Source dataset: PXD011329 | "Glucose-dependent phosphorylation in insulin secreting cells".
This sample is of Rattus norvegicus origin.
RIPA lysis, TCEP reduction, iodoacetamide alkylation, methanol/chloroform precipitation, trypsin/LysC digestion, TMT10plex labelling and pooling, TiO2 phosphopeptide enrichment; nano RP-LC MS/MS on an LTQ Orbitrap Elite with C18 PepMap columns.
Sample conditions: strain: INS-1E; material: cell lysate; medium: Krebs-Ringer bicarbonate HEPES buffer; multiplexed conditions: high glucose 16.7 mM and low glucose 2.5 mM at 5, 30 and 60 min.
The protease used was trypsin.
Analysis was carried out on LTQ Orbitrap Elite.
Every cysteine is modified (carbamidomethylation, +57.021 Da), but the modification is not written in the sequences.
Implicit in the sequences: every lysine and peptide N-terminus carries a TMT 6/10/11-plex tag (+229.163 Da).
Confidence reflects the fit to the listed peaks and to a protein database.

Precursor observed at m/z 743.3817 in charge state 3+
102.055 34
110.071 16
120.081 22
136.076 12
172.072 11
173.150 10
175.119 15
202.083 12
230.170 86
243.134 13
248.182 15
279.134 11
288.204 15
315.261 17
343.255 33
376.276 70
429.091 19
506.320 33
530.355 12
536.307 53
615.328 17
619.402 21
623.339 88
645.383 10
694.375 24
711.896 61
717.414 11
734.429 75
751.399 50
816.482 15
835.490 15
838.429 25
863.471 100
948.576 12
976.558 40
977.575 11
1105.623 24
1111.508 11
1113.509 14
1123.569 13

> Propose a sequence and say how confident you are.
#1 LYLDELEGGGNSGASCK (very strong)

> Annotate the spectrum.
y1	376.276
y2	536.307
y3	623.339
y4	694.375
y5	751.399
y6	838.429
b1	343.255
b2	506.320
b3	619.402
b4	734.429
b5	863.471
b6	976.558
a1	315.261
int GN	172.072
int NS	202.083
int EL	243.134
E immonium	102.055
Y immonium	136.076
cleaved tag	230.170

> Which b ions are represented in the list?
b1, b2, b3, b4, b5 and b6.

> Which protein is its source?
Golgi-associated PDZ and coiled-coil motif-containing protein (Gopc, A0A8I5ZTW6), residues 394 to 410.